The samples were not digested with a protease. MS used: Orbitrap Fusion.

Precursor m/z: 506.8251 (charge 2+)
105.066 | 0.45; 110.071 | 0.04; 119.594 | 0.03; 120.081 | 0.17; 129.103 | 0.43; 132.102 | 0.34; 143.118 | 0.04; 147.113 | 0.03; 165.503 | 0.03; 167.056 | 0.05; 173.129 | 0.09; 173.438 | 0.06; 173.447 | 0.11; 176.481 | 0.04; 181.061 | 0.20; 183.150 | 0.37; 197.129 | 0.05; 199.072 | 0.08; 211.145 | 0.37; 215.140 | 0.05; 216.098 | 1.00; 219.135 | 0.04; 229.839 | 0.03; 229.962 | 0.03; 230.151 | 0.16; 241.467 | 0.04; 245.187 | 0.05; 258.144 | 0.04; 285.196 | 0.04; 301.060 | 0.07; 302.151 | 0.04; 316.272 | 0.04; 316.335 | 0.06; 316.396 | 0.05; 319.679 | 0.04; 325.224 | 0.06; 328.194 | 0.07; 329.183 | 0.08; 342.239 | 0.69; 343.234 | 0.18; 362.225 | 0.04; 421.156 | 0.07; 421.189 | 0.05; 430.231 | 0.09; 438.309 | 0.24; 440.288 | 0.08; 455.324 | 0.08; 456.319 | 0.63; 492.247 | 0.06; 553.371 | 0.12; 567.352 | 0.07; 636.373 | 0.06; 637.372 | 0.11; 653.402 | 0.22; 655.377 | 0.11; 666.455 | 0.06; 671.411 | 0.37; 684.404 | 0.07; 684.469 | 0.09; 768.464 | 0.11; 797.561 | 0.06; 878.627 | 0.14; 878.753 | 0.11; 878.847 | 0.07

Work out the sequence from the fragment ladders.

The precursor at m/z 506.8251, charge 2+, has a neutral mass of 1011.636 Da.

The y series goes from the C-terminus, and its starting value is water plus a proton (19.018):
y1 132.102: +113.084 = L/I
y2 245.187: +113.085 = L/I
y3 342.239: +97.052 = P
y4 455.324: +113.085 = L/I
y6 684.469: +229.145 = maybe K + T; order not shown
Interval from the last y ion to the full peptide (MH+): 328.17 = an unread stretch

b-ion ladder, read starting at the N-terminus, from a single proton (1.007):
b2 216.098: +215.091 = maybe N + T, or Q + S; order not shown
b3 329.183: +113.085 = L/I
b4 430.231: +101.048 = T
b6 671.411: +241.180 = maybe K + L/I; order not shown
b7 768.464: +97.053 = P
Interval from the last b ion to the full peptide (MH+ less H2O): 226.17 = perhaps L/I + L/I

Across the two ladders, b 430.231 to the complement of y 455.324: 128.10 = K

These singly charged ions give only part of the sequence: <215.091>LTKLPLL. L = Leu or Ile.

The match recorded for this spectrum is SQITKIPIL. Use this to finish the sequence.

- SQ: calculated 215.091, observed 215.091
Calculated mass 1011.633 Da; observed 1011.636 Da.

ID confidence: confident
Interpreted peaks:
m/z 132.102: y1
m/z 199.072: b2-NH3
m/z 216.098: b2
m/z 245.187: y2
m/z 325.224: int. ITK-H2O
m/z 329.183: b3
m/z 342.239: y3
m/z 343.234: int. ITK
m/z 430.231: b4
m/z 440.288: int. TKIP
m/z 455.324: y4
m/z 456.319: int. ITKI
m/z 653.402: b6-H2O
m/z 666.455: y6-H2O
m/z 671.411: b6
m/z 684.469: y6
m/z 768.464: b7